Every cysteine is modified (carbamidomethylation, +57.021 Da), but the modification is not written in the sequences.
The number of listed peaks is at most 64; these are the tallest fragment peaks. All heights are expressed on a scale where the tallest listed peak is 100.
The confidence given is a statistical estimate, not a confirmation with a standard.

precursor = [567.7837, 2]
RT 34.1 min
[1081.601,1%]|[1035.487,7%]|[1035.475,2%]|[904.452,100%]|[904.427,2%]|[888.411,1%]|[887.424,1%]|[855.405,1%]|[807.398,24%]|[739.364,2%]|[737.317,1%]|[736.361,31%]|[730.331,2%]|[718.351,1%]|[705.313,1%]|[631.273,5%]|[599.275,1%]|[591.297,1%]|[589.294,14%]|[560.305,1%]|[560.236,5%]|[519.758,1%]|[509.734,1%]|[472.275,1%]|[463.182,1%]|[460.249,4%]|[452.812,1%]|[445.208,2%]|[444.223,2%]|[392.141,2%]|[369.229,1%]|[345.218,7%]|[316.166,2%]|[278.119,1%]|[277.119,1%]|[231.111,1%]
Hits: {"VMPAFEDAVR": "near certain"}
Mods: none
Calculated mass: 1133.5539 Da
Matched intensity: 89%
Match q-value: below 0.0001
Protein's organism: Caulobacter vibrioides
Order taken from the database: A8-R10
Fragment annotation:
  277.119 FE internal
  316.166 PAF internal
  345.218 y3
  392.141 FED internal
  445.208 PAFE internal
  460.249 y4
  463.182 AFED internal
  509.734 y9-NH3^2
  560.236 PAFED internal
  589.294 y5
  631.273 PAFEDA internal
  718.351 y6-H2O
  736.361 y6
  807.398 y7
  887.424 y8-NH3
  904.452 y8
  1035.487 y9

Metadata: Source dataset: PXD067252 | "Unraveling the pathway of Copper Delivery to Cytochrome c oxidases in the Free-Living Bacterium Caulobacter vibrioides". The sample derives from Caulobacter vibrioides NA1000. Sample conditions: strain: NA1000; material: whole cells. Proteolysis: trypsin. Acquired on timsTOF Pro.